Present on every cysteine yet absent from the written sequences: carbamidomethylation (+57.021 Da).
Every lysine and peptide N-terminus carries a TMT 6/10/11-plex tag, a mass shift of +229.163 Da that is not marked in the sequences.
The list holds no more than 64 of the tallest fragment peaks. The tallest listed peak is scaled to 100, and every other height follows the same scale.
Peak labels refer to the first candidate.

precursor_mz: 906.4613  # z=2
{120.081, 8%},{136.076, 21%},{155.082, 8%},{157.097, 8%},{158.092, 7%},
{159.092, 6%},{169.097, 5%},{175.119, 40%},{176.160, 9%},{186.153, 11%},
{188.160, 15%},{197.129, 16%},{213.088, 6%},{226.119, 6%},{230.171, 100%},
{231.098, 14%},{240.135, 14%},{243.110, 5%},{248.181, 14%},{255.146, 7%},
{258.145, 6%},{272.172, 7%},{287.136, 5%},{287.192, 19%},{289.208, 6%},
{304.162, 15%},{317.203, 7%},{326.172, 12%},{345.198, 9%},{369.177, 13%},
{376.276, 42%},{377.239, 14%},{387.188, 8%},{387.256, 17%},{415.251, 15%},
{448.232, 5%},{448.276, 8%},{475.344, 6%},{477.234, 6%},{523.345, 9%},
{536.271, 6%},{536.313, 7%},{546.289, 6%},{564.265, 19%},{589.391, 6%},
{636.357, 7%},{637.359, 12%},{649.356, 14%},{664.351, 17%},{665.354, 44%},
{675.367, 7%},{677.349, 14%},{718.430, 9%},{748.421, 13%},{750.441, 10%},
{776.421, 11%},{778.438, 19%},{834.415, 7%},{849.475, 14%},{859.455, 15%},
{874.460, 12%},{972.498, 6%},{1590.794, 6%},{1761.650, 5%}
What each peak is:
175.119 y(1)+ +R
304.162 y(2)+ +E
546.289 y(4)+ +LE
317.203 b(1)+ +S
477.234 b(2)+ +C
564.265 b(3)+ +S
677.349 b(4)+ +I
776.421 b(5)+ +V
158.092 y(1)-NH3+
287.136 y(2)-NH3+
972.498 y(8)-CH4SO+
859.455 b(6)-CH4SO+
289.208 a(1)+
536.271 a(3)+
649.356 a(4)+
748.421 a(5)+
874.460 p-CH4SO++
230.171 whole tag
Ranking: {"SCSIVM[+15.9949]LTELEER": "99%"}
Modified residues: oxidation on M6
Chemical formula: C72[13C]4H131N18[15N]O27S2
Calculated mass: 1810.9008 Da
Mass error: +4.0 ppm
Share of listed intensity explained: 36%
Cleavages seen: 8 of 12
Residues the ladder does not order: M6-E9, L10-E11

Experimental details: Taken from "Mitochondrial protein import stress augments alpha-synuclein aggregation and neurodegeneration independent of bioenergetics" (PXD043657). Sample: Mus musculus. Conditions of this sample: material: spinal cord, Triton X-100 insoluble fraction; extract: 0.5% Triton X-100 insoluble fraction. enzyme=trypsin. The mass spectrometer used for acquisition was Orbitrap Fusion Lumos.